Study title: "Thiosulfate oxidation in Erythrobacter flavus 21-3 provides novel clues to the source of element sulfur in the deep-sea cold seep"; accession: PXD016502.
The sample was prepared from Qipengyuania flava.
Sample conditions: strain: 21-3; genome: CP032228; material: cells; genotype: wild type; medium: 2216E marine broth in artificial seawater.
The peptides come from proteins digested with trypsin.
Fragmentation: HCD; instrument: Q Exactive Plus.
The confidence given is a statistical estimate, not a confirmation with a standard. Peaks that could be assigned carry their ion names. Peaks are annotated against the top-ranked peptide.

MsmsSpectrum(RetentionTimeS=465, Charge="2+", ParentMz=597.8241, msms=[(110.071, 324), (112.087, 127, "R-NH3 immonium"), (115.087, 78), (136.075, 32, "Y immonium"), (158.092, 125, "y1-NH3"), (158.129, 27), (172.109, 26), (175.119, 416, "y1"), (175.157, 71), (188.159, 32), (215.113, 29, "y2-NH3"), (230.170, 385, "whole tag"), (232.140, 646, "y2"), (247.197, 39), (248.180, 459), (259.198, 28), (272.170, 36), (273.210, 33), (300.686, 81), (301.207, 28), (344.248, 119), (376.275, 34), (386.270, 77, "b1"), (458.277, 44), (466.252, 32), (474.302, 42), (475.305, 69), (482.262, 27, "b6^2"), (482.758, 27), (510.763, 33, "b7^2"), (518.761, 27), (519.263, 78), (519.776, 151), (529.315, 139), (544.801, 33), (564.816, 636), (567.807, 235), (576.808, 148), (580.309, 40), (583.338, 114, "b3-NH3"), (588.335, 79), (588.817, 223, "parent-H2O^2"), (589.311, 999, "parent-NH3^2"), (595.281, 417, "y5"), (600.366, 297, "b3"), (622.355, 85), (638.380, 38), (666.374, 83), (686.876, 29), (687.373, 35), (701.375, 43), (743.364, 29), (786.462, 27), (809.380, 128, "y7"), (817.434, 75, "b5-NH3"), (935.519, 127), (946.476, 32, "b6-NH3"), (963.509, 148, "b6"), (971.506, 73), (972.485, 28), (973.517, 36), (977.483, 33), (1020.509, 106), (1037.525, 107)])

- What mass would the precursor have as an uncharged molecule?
  (m/z − 1.00728) × 2 = 1193.634 Da.

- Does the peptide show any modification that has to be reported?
  Yes, the peptide has a TMT 6/10/11-plex tag on the N-terminus.

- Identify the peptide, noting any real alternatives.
  [TMT6plex]-RVDYAEGR (high)

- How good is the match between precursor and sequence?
  The mass error is -1.6 ppm, as the calculated m/z is 597.8251.